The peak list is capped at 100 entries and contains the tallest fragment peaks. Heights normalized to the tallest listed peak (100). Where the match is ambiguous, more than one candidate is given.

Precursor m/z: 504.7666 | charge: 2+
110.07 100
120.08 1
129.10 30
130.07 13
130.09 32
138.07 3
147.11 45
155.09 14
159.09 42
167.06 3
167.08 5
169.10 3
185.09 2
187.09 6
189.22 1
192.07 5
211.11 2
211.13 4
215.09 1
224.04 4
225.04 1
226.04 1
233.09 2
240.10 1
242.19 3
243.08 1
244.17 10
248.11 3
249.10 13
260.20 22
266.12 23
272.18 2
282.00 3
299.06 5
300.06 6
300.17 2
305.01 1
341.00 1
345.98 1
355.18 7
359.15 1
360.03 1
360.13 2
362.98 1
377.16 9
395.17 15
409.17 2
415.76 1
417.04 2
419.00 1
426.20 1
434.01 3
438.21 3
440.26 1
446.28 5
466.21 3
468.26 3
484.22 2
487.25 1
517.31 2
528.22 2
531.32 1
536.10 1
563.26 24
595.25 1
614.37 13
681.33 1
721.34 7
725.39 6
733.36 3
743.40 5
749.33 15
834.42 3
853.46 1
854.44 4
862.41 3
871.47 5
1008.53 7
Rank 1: HQEPAWLK 99%
PTMs: none; Formula: C47H69N13O12; Monoisotopic mass: 1007.5189 Da; Precursor error: -0.2 ppm; Bonds covered: 7 of 7; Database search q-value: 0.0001; Protein match: Iron-sulfur cluster assembly protein SufD (sufD, O32165); Measured neutral mass: 1007.519 Da; Order taken from the database: none
Labelled peaks:
y1	147.11
y2	260.20
y3	446.28
y4	517.31
y5	614.37
y6	743.40
y7	871.47
b2	266.12
b3	395.17
b5	563.26
b6	749.33
b7	862.41
y1-18	129.10
y1-17	130.09
y2-18	242.19
y6-18	725.39
y7-18	853.46
y7-17	854.44
b2-18	248.11
b2-17	249.10
b3-18	377.16
a6	721.34
p	1008.53
internal-PA	169.10
internal-WL-28	272.18
internal-WL	300.17
internal-PAW	355.18
internal-QEPA	426.20
internal-PAWL	468.26
internal-EPAW	484.22
Imm-H	110.07
Imm-W	159.09

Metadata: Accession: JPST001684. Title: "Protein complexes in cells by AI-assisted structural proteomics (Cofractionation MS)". Biological source: Bacillus subtilis subsp. subtilis str. 168. Conditions of this sample: strain: 168. The enzyme used for digestion was trypsin. Instrument for these spectra: Q Exactive.